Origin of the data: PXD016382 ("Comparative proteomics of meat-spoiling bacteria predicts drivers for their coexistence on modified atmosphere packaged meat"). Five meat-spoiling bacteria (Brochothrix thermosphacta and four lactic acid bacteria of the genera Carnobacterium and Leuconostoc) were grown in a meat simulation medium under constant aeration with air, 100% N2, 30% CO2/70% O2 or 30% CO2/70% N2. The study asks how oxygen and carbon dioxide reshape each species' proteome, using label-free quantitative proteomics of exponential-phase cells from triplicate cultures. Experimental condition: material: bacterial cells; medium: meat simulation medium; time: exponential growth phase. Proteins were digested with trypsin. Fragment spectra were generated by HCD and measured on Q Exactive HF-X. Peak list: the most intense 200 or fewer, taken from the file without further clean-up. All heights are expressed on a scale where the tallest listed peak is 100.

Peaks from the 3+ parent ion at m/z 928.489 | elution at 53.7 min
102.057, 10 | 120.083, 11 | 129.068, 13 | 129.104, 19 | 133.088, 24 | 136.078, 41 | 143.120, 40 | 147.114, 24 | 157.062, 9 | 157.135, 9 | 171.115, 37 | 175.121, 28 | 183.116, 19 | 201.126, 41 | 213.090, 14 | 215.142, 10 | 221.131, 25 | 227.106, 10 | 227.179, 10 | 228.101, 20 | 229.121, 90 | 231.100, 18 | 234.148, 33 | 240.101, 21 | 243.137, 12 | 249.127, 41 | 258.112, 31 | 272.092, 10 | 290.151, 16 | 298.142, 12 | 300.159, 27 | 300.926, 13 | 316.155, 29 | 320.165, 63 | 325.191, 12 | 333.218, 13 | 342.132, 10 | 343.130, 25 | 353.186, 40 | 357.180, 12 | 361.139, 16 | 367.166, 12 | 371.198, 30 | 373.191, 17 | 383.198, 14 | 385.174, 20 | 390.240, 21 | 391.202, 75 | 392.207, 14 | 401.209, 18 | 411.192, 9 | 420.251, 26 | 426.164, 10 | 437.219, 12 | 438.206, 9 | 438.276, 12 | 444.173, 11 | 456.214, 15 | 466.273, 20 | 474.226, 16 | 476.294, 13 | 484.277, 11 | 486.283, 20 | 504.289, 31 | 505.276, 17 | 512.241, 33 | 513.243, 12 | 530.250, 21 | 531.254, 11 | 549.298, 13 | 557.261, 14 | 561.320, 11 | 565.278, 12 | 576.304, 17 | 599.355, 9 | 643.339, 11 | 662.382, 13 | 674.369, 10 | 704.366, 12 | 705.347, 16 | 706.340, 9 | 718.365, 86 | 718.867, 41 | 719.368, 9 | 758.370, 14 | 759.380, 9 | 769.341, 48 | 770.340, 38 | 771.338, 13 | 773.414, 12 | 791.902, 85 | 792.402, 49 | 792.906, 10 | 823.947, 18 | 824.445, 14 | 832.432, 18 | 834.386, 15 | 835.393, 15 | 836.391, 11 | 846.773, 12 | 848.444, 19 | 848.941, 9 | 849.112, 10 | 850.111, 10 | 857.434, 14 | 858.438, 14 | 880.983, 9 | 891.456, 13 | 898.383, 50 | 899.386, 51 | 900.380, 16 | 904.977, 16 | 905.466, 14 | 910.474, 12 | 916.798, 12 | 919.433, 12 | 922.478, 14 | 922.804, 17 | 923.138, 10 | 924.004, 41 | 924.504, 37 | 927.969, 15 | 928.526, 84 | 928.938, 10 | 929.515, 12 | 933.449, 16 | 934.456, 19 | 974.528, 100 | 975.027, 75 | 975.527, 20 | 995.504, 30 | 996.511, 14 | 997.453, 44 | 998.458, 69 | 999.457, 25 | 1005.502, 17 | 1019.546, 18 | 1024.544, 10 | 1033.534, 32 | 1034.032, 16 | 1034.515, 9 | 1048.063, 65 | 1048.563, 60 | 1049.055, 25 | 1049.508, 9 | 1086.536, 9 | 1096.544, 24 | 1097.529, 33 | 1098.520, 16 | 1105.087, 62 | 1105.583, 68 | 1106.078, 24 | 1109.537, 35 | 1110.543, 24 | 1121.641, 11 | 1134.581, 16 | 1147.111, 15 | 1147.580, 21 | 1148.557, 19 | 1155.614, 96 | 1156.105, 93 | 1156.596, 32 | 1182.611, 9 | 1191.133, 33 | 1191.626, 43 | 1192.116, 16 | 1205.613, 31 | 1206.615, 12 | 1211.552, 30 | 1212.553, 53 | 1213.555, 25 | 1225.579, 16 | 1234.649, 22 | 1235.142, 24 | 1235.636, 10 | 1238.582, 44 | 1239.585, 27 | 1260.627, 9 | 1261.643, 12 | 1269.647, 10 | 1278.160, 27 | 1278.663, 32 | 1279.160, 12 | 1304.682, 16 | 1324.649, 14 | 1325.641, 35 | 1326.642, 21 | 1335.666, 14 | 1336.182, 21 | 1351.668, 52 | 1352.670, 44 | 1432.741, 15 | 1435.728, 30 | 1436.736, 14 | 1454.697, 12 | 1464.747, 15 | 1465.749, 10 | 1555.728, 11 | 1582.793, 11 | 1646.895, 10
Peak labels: 102.06 (immonium E) | 120.08 (immonium F) | 129.10 (y1-H2O) | 147.11 (y1) | 201.13 (a2) | 229.12 (b2) | 234.15 (y2) | 298.14 (b3-H2O) | 316.16 (b3) | 333.22 (y3) | 361.14 (int(DSSA)) | 385.17 (b4-H2O) | 420.25 (y4) | 437.22 (y8-H2O^2+) | 456.21 (b5-H2O) | 474.23 (b5) | 549.30 (y5) | 557.26 (b6-H2O) | 662.38 (y6) | 773.41 (y14^2+) | 823.95 (y15^2+) | 824.45 (y15^2+ M+1) | 891.46 (y8) | 919.43 (b9-H2O) | 922.48 (precursor-H2O^3+) | 922.80 (precursor-H2O^3+ M+1) | 923.14 (precursor-H2O^3+ M+2) | 924.00 (y17^2+) | 924.50 (y17^2+ M+1) | 974.53 (y18^2+) | 975.03 (y18^2+ M+1) | 975.53 (y18^2+ M+2) | 995.50 (b19-NH3^2+) | 1019.55 (y9) | 1048.06 (y19^2+) | 1048.56 (y19^2+ M+1) | 1105.09 (y20^2+) | 1105.58 (y20^2+ M+1) | 1106.08 (y20^2+ M+2) | 1134.58 (y10) | 1147.11 (y21-NH3^2+) | 1155.61 (y21^2+) | 1156.11 (y21^2+ M+1) | 1182.61 (b22^2+) | 1191.13 (y22^2+) | 1191.63 (y22^2+ M+1) | 1205.61 (y11) | 1206.62 (y11 M+1) | 1234.65 (y23^2+) | 1235.14 (y23^2+ M+1) | 1235.64 (y23^2+ M+2) | 1269.65 (y24-NH3^2+) | 1278.16 (y24^2+) | 1278.66 (y24^2+ M+1) | 1279.16 (y24^2+ M+2) | 1304.68 (y12) | 1335.67 (y25^2+) | 1432.74 (y13) | 1646.90 (y15)
Peptide matches:
- LDSSATNFTSLTIQVADKNDIESVSK (90%)
Theoretical neutral mass: 2782.3872 Da | Matched intensity: 35% | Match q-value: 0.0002 | Protein: ABC transporter permease (RAK27_02265, A0AAW9JVH0) | Species: Carnobacterium maltaromaticum
Looks chimeric with: GIETELDVVEGM(ox)QFDR [z=2] - 171.12 (b2) | 175.12 (y1) | 290.15 (y2) | 300.16 (b3) | 401.21 (b4) | 530.25 (b5) | 565.28 (y4) | 643.34 (b6) | 758.37 (b7) | 769.34 (y6) | 857.43 (b8) | 898.38 (y7) | 997.45 (y8) | 1211.55 (y10)